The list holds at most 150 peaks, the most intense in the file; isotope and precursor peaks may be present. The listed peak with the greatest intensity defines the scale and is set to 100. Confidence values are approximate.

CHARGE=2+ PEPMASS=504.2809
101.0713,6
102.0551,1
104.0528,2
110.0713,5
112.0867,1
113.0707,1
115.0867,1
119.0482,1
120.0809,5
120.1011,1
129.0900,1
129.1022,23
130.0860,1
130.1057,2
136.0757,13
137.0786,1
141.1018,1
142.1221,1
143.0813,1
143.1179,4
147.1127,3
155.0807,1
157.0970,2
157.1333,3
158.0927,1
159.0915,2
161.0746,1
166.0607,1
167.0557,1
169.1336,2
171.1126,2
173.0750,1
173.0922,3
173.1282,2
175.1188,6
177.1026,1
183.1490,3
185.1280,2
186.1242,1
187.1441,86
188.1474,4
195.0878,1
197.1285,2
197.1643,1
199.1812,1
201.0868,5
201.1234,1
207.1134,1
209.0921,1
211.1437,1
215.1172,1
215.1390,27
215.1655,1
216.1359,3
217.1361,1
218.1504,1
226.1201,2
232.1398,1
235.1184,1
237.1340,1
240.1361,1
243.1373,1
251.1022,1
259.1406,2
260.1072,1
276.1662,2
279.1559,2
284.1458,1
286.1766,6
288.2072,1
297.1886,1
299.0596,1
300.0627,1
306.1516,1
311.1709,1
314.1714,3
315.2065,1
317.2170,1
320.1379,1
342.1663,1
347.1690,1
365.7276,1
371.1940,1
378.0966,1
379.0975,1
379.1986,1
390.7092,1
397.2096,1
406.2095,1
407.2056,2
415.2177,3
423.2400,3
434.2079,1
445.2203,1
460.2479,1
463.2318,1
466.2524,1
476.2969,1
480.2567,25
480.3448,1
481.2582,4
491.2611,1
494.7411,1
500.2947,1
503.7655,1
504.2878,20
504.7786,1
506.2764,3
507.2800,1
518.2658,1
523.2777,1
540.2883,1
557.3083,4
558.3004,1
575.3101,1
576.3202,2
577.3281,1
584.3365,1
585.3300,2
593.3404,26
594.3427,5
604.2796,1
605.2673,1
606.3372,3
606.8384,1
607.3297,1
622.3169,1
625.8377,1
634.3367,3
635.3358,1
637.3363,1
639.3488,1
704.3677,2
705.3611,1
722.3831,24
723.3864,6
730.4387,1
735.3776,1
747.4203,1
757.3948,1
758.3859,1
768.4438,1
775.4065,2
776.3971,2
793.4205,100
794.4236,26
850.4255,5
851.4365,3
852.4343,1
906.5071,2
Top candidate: TLAELGFTR
Chance of being right: 99%
Other candidates: none found
Modified residues: none; Chemical formula: C45H74N12O14; Precursor error: +2.5 ppm; Share of listed intensity explained: 67%; Backbone bonds with an ion: 8 of 8; Protein: Carbamoyl phosphate synthase large chain (carB, B2URJ1); Protein positions: 864-872; Organism: Akkermansia muciniphila; Precursor neutral mass: 1006.547 Da
Matched peaks: 175.1188 is y1; 276.1662 is y2; 423.2400 is y3; 480.2567 is y4; 593.3404 is y5; 722.3831 is y6; 793.4205 is y7; 397.2096 is y7(2+); 906.5071 is y8; 215.1390 is b2; 286.1766 is b3; 415.2177 is b4; 585.3300 is b6; 158.0927 is y1-NH3; 259.1406 is y2-NH3; 406.2095 is y3-NH3; 463.2318 is y4-NH3; 576.3202 is y5-NH3; 704.3677 is y6-H2O; 705.3611 is y6-NH3; 775.4065 is y7-H2O; 776.3971 is y7-NH3; 197.1285 is b2-H2O; 187.1441 is a2; 143.1179 is int(LG-CO); 157.1333 is int(LA-CO); 171.1126 is int(LG); 173.0922 is int(AE-CO); 185.1280 is int(LA); 201.0868 is int(AE); 314.1714 is int(LAE); 371.1940 is int(AELG); 102.0551 is immonium E; 112.0867 is immonium R-NH3; 120.0809 is immonium F; 188.1474 is a2 13C; 481.2582 is y4 13C; 577.3281 is y5-NH3 13C; 594.3427 is y5 13C; 723.3864 is y6 13C; 794.4236 is y7 13C

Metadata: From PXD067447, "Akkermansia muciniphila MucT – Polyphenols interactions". Organism of origin: Akkermansia muciniphila ATCC BAA-835. Sample details: strain: MucT (ATCC BAA-835); material: cells; medium: basal medium; treatment: vehicle control; time: 21 h. Peptides were produced with trypsin as the protease. Precursors were fragmented using HCD; instrument: Orbitrap Exploris 480.